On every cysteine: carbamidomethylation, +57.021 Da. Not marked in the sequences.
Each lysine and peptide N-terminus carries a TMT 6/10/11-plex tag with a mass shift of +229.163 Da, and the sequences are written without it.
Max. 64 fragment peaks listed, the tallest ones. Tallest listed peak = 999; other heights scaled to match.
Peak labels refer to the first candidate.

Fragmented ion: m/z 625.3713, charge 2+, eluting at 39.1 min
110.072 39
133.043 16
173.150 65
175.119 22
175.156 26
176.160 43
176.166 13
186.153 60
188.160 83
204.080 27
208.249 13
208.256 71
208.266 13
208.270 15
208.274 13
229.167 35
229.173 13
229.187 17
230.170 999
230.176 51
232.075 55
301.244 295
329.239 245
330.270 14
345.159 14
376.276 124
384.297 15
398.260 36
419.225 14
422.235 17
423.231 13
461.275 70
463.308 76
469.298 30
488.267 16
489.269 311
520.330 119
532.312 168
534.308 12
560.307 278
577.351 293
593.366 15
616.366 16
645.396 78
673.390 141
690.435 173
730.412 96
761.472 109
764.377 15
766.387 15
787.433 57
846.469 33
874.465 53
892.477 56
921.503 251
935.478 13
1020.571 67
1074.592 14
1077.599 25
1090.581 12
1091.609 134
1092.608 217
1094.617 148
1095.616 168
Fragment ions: y1 +K = 376.28, y2 +S = 463.31, y3 +G = 520.33, y4 +G = 577.35, y5 +L = 690.44, y6 +A = 761.47, y7 +C = 921.50, b1 +V = 329.24, b2 +C = 489.27, b3 +A = 560.31, b4 +L = 673.39, b5 +G = 730.41, b6 +G = 787.43, b7 +S = 874.47, a1 = 301.24, a2 = 461.28, a3 = 532.31, a4 = 645.40, a7 = 846.47, precursor-H2O++ = 616.37, int CA-CO = 204.08, int CA = 232.08, int CAL = 345.16, imm C(cam) = 133.04, whole tag = 230.17
Shortlist:
* VCALGGSK (confidence 99%)
Mods: only the fixed ones
Molecular formula: C48[13C]8H98N12[15N]2O15S
Monoisotopic mass: 1248.7266 Da
Cleavages seen: 7 of 7
Measured neutral mass: 1248.728 Da

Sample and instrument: The material is from Homo sapiens. Sample details: run type: fraction series; material: cells; fraction: 7. The digesting enzyme was trypsin. Fragmentation: HCD; instrument: Q Exactive HF.